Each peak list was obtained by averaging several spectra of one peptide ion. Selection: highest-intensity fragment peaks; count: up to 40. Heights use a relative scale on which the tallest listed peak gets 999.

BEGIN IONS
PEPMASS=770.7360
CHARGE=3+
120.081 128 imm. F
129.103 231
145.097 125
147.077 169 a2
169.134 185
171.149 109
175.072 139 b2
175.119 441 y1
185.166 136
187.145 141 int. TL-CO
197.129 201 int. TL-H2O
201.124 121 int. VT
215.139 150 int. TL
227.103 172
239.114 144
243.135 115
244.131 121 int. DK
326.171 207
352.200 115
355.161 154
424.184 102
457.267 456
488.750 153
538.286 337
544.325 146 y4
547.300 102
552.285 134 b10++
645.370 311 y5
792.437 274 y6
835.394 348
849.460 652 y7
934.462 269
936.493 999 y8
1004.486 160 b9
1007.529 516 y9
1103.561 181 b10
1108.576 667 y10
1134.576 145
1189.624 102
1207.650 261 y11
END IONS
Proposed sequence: SSDKKEDTLVVTASGFTQQLR 0.99
Backbone bonds with an ion: 11 of 20
Order not fixed by the main ion series: D3-L9, Q18-L20

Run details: Material from Escherichia coli was analysed. The fragments were produced by HCD.